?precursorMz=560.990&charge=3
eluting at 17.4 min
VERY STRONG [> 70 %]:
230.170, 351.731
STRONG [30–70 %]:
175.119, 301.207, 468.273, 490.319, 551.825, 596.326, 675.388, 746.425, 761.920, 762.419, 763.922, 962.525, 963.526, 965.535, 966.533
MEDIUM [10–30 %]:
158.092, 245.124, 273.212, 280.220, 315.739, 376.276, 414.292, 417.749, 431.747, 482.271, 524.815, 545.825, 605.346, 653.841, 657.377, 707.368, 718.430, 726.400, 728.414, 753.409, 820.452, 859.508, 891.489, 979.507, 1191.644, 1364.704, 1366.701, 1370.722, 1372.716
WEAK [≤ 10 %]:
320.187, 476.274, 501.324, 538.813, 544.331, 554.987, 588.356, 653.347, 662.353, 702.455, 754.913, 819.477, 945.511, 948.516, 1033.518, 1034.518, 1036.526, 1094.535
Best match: [+229.1629]-K[+229.1629]DC[+57.0215]TLDNK[+229.1629] (prob. 0.99)
Mods: a TMT 6/10/11-plex tag on the N-terminus, a TMT 6/10/11-plex tag on K1, carbamidomethylation on C3 and a TMT 6/10/11-plex tag on K8
Monoisotopic mass: 1679.9485 Da
Matched intensity: 34%
Assigned peaks:
whole tag	230.170
b2(2+)	351.731
y1	376.276
b3(2+)	431.747
b4(2+)	482.271
y2	490.319
b5(2+)	538.813
precursor-18(3+)	554.987
b6(2+)	596.326
y3	605.346
b7(2+)	653.347
b2	702.455
y4	718.430
y5	819.477
b4	963.526
y6	979.507
y7	1094.535
b6	1191.644
Probably co-isolated: [+229.1629]-AISSSAISR (2+, m/z 560.83): y1 175.119, b2 414.292, b3 501.324, b4 588.356, b5 675.388, y7 707.368, b6 746.425, y8 820.452, b7 859.508

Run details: This sample is of Rattus norvegicus origin. Conditions of this sample: material: whole brain. The enzyme used for digestion was trypsin. Data were collected with HCD fragmentation on Orbitrap Fusion.